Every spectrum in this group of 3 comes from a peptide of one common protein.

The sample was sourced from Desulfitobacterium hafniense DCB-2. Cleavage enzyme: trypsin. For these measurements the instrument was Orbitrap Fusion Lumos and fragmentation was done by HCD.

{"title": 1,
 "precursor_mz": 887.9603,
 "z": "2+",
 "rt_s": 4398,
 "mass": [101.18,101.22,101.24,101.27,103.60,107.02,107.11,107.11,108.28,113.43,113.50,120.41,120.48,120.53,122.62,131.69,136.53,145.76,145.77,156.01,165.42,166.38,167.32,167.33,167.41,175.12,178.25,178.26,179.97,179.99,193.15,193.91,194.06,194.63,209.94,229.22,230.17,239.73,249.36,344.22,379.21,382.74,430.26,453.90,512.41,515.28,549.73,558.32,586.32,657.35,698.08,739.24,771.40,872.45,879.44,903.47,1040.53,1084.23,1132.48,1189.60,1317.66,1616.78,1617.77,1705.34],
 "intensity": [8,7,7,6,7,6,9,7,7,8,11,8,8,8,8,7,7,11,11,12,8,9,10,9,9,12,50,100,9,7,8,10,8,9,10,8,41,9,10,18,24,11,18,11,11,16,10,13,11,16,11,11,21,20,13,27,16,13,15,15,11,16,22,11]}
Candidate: [TMT6plex]-NNGAANTPALNEFGR
Estimated confidence: 99%
Runners-up: none in contention
Peak identities: 175.12 y(1), 230.17 intact tag, 344.22 b(1), 379.21 y(3), 430.26 a(2), 515.28 b(3), 558.32 a(4), 586.32 b(4), 657.35 b(5), 771.40 b(6), 872.45 b(7), 879.44 parent-17^2, 903.47 y(8), 1040.53 b(9), 1189.60 y(11), 1317.66 y(13)

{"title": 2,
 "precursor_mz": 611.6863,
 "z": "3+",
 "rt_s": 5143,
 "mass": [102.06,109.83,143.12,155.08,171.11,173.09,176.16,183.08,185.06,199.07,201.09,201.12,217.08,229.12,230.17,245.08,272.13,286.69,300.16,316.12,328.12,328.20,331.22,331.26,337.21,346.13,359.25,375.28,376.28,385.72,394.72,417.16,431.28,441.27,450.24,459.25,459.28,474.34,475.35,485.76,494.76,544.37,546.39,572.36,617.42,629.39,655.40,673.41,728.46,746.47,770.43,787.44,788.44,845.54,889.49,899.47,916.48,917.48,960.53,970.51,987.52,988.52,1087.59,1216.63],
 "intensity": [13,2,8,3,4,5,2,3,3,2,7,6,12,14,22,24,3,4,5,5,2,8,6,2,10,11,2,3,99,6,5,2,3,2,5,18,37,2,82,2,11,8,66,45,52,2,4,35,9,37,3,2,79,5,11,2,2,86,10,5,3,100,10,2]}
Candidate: [TMT6plex]-TQITDEAVEAAVK[TMT6plex]
Estimated confidence: 99%
Runners-up: none in contention
Peak identities: 102.06 immonium E, 143.12 int(AV-28), 171.11 int(AV), 173.09 int(EA-28), 183.08 int(EA-18), 199.07 int(TD-18), 201.09 int(EA), 201.12 int(VE-28), 217.08 int(TD), 229.12 int(VE), 230.17 intact tag, 245.08 int(DE), 272.13 int(EAA), 300.16 int(EAV), 316.12 int(DEA), 328.12 int(TDE-18), 331.22 b(1), 346.13 int(TDE), 359.25 y(1)-17, 376.28 y(1), 417.16 int(TDEA), 431.28 a(2), 441.27 b(2)-18, 459.28 b(2), 475.35 y(2), 544.37 a(3), 546.39 y(3), 572.36 b(3), 617.42 y(4), 655.40 b(4)-18, 673.41 b(4), 728.46 y(5)-18, 746.47 y(5), 770.43 b(5)-18, 788.44 b(5), 845.54 y(6), 889.49 a(6), 899.47 b(6)-18, 917.48 b(6), 960.53 a(7), 970.51 b(7)-18, 988.52 b(7), 1087.59 b(8), 1216.63 b(9)

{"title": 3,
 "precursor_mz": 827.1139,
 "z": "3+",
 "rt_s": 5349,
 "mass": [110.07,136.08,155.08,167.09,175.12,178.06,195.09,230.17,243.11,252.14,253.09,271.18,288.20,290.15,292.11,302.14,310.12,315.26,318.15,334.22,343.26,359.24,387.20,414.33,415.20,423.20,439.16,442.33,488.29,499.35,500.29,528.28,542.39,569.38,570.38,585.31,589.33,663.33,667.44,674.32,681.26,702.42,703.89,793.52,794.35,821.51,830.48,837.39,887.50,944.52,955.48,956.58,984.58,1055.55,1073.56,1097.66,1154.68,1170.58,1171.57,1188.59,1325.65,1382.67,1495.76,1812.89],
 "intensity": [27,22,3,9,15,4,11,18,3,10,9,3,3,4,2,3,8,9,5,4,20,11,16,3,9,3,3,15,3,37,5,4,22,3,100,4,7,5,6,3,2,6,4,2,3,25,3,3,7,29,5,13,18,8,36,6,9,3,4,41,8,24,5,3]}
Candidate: [TMT6plex]-LVGAPPGYIGHDEGGQLTEAIR
Estimated confidence: 99%
Runners-up: none in contention
Peak identities: 110.07 immonium H, 136.08 immonium Y, 155.08 int(PG), 167.09 int(GH-28), 175.12 y(1), 195.09 int(GH), 230.17 intact tag, 243.11 int(GGQ), 252.14 int(PPG), 253.09 int(HD), 271.18 y(2)-17, 288.20 y(2), 302.14 int(TEA), 310.12 int(GHD), 315.26 a(1), 318.15 int(PGY), 343.26 b(1), 359.24 y(3), 414.33 a(2), 415.20 int(PPGY), 423.20 int(IGHD), 439.16 int(GHDE), 442.33 b(2), 488.29 y(4), 499.35 b(3), 528.28 y(10)-18^2, 542.39 a(4), 570.38 b(4), 585.31 int(PPGYIG), 589.33 y(5), 663.33 y(12)^2, 667.44 b(5), 702.42 y(6), 703.89 b(12)^2, 793.52 a(7), 821.51 b(7), 830.48 y(7), 887.50 y(8), 944.52 y(9), 955.48 y(18)^2, 956.58 a(8), 984.58 b(8), 1055.55 y(10)-18, 1073.56 y(10), 1097.66 b(9), 1154.68 b(10), 1170.58 y(11)-18, 1171.57 y(11)-17, 1188.59 y(11), 1325.65 y(12), 1382.67 y(13), 1495.76 y(14), 1812.89 y(17)

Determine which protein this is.
ATPase AAA-2 domain protein (Dhaf_0389, B8G1T3).

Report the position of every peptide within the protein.
NNGAANTPALNEFGR (162-176), TQITDEAVEAAVK (372-384), LVGAPPGYIGHDEGGQLTEAIR (594-615).

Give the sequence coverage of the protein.
6% (50 of 826 residues).